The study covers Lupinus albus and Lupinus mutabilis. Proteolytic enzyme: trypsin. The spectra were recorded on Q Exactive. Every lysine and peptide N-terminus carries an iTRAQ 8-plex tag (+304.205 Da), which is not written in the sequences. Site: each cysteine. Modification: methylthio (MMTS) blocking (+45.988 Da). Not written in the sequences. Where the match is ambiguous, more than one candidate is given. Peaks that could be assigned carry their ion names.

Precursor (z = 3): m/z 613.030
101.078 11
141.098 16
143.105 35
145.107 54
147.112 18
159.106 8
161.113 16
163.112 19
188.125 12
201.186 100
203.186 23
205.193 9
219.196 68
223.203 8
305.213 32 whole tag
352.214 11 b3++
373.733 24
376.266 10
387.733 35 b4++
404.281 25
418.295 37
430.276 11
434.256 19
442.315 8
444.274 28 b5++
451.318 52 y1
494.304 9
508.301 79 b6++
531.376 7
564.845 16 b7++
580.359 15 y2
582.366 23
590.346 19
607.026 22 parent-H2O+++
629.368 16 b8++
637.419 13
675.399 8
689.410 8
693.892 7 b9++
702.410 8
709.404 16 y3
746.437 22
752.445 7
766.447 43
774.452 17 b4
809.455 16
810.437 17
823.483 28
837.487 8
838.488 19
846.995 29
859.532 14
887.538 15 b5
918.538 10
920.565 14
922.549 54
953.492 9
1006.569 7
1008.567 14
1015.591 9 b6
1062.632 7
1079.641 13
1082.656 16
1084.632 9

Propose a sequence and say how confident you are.
RQNAIQLEEK (confidence 99%)

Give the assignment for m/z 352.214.
m/z: 352.214 | Ion: b3++ | Description: the first 3 residues (RQN), charge 2+